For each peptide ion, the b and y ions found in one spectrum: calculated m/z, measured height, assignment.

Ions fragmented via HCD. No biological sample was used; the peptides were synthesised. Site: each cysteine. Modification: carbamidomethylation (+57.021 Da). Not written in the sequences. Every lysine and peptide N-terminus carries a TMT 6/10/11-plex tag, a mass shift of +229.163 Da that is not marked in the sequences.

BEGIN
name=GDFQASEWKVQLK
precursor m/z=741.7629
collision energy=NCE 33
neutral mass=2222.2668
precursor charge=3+
m/e Relative annotation
287.19 0.07 b1
376.28 0.55 y1
402.22 0.57 b2
489.36 0.35 y2
537.38 0.21 y5++
549.29 0.11 b3
617.42 0.46 y3
630.42 0.78 y6++
677.35 0.20 b4
694.94 0.12 y7++
716.49 0.39 y4
738.45 0.24 y8++
748.38 0.15 b5
754.40 1.00 b9++
773.97 0.21 y9++
803.94 0.49 b10++
835.41 0.10 b6
838.00 0.06 y10++
867.96 0.43 b11++
911.53 0.48 y11++
924.51 0.24 b12++
964.46 0.26 b7
969.05 0.06 y12++
1073.74 0.05 y5
1150.54 0.06 b8
END

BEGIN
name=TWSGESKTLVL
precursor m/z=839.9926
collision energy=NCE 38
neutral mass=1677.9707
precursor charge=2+
m/e Relative annotation
231.17 0.13 y2
331.22 0.67 b1
517.30 0.25 b2
604.33 0.25 b3
617.85 0.32 b7++
661.35 0.08 b4
668.37 0.72 b8++
724.91 1.00 b9++
774.45 0.54 b10++
790.39 0.24 b5
802.56 0.09 y5
877.43 0.09 b6
889.59 0.15 y6
1018.63 0.04 y7
1075.66 0.11 y8
1162.69 0.16 y9
1348.77 0.12 y10
END

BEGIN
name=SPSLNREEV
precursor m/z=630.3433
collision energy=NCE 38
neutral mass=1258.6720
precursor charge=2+
m/e Relative annotation
118.09 0.06 y1
247.13 0.02 y2
317.20 1.00 b1
442.76 0.32 b6++
472.25 0.03 y8++
501.29 0.37 b3
507.28 0.16 b7++
532.27 0.05 y4
571.80 0.38 b8++
614.37 0.41 b4
646.32 0.06 y5
728.41 0.19 b5
759.40 0.04 y6
846.43 0.09 y7
943.48 0.62 y8
END

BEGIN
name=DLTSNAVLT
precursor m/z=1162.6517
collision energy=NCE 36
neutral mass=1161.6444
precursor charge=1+
m/e Relative annotation
345.20 0.61 b1
458.28 0.35 b2
559.33 0.34 b3
646.36 0.26 b4
760.40 1.00 b5
831.44 0.86 b6
930.51 0.31 b7
1043.59 0.06 b8
END

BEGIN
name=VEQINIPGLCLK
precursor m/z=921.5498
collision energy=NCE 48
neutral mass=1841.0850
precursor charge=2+
m/e Relative annotation
329.24 0.75 b1
376.28 0.42 y1
458.28 1.00 b2
489.36 0.15 y2
586.34 0.90 b3
649.39 0.13 y3
699.42 0.25 b4
762.47 0.04 y4
813.47 0.34 b5
819.50 0.04 y5
916.55 0.16 y6
926.55 0.02 b6
END